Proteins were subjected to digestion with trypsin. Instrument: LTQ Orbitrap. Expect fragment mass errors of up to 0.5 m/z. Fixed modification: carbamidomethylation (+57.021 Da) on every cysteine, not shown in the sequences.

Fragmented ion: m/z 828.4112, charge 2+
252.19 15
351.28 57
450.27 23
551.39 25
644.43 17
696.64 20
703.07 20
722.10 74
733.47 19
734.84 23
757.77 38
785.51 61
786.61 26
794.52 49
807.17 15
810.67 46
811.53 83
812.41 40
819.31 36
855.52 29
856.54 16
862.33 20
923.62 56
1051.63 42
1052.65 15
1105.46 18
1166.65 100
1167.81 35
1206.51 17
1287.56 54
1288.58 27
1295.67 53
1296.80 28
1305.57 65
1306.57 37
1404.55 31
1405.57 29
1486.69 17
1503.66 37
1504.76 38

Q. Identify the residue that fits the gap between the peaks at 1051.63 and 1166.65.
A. The gap is 115.02, which matches aspartate (D), residue mass 115.03.

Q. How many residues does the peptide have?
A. Its length is 15 residues.

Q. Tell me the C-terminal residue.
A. Lysine (K)

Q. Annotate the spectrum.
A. y2+ at 252.19; y3+ at 351.28; y4+ at 450.27; y5+ at 551.39; y12++ at 722.10; b7+ at 733.47; y13++ at 757.77; y7+ at 794.52; p-H2O++ at 819.31; b8+ at 862.33; y8+ at 923.62; y9+ at 1051.63; y9+ isotope at 1052.65; b10+ at 1105.46; y10+ at 1166.65; y10+ isotope at 1167.81; b11+ at 1206.51; b12-H2O+ at 1287.56; y11+ at 1295.67; y11+ isotope at 1296.80; b12+ at 1305.57; b12+ isotope at 1306.57; b13+ at 1404.55; b13+ isotope at 1405.57; b14-NH3+ at 1486.69; b14+ at 1503.66; b14+ isotope at 1504.76

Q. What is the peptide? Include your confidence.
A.
1. AAAFEDQENETVVVK[+6.0201] | 0.99

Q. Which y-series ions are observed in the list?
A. y2, y3, y4, y5, y7, y8, y9, y10, y11, y12 and y13.